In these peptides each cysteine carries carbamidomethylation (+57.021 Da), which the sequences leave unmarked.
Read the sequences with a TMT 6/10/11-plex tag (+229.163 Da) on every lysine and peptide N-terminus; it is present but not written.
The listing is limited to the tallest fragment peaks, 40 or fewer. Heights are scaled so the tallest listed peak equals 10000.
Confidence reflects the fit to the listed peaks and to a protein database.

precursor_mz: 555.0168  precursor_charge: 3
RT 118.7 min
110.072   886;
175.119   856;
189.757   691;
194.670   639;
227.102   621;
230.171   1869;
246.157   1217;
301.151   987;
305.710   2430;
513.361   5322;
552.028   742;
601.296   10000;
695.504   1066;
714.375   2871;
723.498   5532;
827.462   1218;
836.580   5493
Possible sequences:
  LGLPLLLLPEEAR (99%)
Chemical formula: C75[13C]4H136N17[15N]O20
Monoisotopic mass: 1662.0283 Da
Precursor mass error: +0.2 ppm
Explained intensity: 87%
Organism: Mus musculus
Residues whose order the peaks leave open: L1-L3, P4-L5, P9-E11
Ion assignments: 175.119 (y1+) | 246.157 (y2+) | 601.296 (y5+) | 301.151 (y5++) | 714.375 (y6+) | 827.462 (y7+) | 513.361 (b3+) | 723.498 (b5+) | 836.580 (b6+) | 695.504 (a5+) | 227.102 (internal-PE) | 230.171 (cleaved tag)

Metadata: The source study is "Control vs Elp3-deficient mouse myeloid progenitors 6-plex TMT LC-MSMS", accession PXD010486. Organism of origin: Mus musculus. The sample: material: bone marrow myeloid progenitor cells (Lineage- Sca1- Kit+); genotypes mixed: control (Elp3 floxed) and Elp3-deficient (Elp3 floxed vav-iCre), 3 each. Digest: trypsin. Which instrument? Q Exactive.